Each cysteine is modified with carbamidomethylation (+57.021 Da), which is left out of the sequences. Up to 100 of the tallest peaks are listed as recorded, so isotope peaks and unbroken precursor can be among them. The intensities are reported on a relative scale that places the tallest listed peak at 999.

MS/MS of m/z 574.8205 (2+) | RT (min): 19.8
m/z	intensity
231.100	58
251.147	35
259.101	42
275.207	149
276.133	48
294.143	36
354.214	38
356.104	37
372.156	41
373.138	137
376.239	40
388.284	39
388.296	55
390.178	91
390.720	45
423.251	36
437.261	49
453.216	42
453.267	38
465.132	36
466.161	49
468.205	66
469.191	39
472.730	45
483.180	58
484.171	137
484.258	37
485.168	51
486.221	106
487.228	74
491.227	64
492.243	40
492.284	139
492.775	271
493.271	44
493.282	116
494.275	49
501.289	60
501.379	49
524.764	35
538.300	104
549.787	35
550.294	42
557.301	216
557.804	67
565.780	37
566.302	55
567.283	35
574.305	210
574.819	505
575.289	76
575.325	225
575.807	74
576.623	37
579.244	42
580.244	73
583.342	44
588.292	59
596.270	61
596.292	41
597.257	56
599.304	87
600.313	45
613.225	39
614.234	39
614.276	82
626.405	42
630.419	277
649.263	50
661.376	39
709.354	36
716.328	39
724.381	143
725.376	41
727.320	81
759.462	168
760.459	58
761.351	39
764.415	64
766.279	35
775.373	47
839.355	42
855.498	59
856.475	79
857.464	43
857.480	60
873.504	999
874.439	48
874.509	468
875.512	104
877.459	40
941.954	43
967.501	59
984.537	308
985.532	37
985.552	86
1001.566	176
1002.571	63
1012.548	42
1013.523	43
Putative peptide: FQNEELLKK - 0.99
Mods: none
Elemental formula: C52H85N13O16
Calculated monoisotopic mass: 1147.6237 Da
Precursor error: +2.4 ppm
Intensity explained: 54%
Measured neutral mass: 1147.626 Da
Residues whose order the peaks leave open: none
Interpreted peaks:
- 275.207: y2
- 388.296: y3
- 501.379: y4
- 630.419: y5
- 759.462: y6
- 873.504: y7
- 437.261: y7 2+
- 1001.566: y8
- 501.289: y8 2+
- 276.133: b2
- 390.178: b3
- 761.351: b6
- 874.439: b7
- 855.498: y7-H2O
- 856.475: y7-NH3
- 984.537: y8-NH3
- 492.284: y8-H2O 2+
- 492.775: y8-NH3 2+
- 566.302: parent-NH3 2+
- 574.819: parent 2+
- 373.138: internal NEE
- 486.221: internal NEEL
- 575.325: parent 2+ isotope
- 760.459: y6 isotope
- 857.480: y7-NH3 isotope
- 874.509: y7 isotope
- 875.512: y7 2nd isotope
- 985.532: y8-NH3 isotope
- 1002.571: y8 isotope

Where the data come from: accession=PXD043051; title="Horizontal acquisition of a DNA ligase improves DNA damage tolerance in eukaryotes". Taxonomy: Adineta vaga. Recorded for this sample: material: whole animal soluble protein extract. The protease here was trypsin. Note that the instrument was timsTOF Pro.